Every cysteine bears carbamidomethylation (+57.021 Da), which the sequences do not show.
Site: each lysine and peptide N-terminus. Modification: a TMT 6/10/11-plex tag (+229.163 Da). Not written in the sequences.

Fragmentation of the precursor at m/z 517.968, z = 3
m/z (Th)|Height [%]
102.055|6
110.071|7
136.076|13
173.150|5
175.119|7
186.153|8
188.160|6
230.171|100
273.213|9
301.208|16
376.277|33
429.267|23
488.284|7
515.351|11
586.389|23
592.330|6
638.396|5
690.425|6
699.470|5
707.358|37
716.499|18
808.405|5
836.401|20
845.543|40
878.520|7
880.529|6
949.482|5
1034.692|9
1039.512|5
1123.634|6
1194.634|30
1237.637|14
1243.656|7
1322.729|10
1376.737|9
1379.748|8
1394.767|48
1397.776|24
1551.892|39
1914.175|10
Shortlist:
* AQYDELARK, probability 0.99
Modified residues: only the fixed ones; Backbone bonds with an ion: 7 of 8; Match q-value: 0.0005; Precursor neutral mass: 1550.882 Da
Marked peaks: E immonium at 102.055, Y immonium at 136.076, whole tag at 230.171, a1 at 273.213, b1 at 301.208, y1 at 376.277, b2 at 429.267, y2-NH3 at 515.351, y3-NH3 at 586.389, b3 at 592.330, y4-NH3 at 699.470, b4 at 707.358, y4 at 716.499, a5 at 808.405, b5 at 836.401, y5 at 845.543, b6 at 949.482, y7 at 1123.634, p at 1551.892

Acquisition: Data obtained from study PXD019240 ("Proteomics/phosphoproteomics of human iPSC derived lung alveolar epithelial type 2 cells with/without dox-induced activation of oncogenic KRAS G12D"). Sample source (organism): Homo sapiens. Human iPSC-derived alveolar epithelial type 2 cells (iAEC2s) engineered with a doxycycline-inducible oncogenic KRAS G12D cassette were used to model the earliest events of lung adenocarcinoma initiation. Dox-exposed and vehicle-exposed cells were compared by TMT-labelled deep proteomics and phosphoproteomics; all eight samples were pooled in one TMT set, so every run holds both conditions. Proteins were cut into peptides with trypsin. The instrument used was Q Exactive HF-X. Note that fragments of known charge are reported as if singly charged.